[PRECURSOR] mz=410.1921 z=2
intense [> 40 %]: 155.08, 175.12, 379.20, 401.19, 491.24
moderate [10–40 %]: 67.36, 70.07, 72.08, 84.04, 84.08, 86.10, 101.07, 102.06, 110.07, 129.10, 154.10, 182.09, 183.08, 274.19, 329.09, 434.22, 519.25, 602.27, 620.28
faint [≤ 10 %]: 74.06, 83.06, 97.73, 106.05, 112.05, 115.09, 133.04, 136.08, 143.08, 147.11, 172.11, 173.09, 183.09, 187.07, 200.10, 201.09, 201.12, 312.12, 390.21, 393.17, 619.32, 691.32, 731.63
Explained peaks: 175.12 is y1 +R; 274.19 is y2 +V; 434.22 is y3 +C[Carbamidomethyl]; 491.24 is y4 +G; 620.28 is y5 +E; 691.32 is y6 +A; 200.10 is b2 +QA; 602.27 is y5-H2O; 182.09 is b2-H2O; 183.08 is b2-NH3; 312.12 is b3-NH3; 101.07 is a1; 172.11 is a2; 401.19 is prec-H2O²⁺; 173.09 is int(AE-CO); 187.07 is int(EG); 201.09 is int(AE); 72.08 is immonium V; 84.04 is immonium E-H2O; 102.06 is immonium E; 133.04 is immonium C(cam)
Peptide call: QAEGC[Carbamidomethyl]VR
Match confidence: 99%
Modified residues: carbamidomethylation on C5; Elemental formula: C31H54N12O12S; Error: -1.0 ppm; Explained intensity: 64%; From protein: Sister chromatid cohesion protein PDS5 homolog B (PDS5B, Q9NTI5); Protein positions: 575-581; Protein's organism: Homo sapiens; Order not shown by the fragments: none

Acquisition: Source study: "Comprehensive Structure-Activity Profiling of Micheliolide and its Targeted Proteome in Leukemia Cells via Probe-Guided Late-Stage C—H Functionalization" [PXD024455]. The sample is from Homo sapiens. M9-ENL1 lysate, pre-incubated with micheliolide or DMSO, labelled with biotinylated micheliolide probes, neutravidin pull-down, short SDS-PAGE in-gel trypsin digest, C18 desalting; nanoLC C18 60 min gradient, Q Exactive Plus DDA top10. Experimental condition: strain: M9-ENL1; material: cell lysate; extract: neutravidin pull-down with biotinylated micheliolide probe. Peptides were produced with trypsin as the protease. Fragmentation: HCD; instrument: Q Exactive Plus.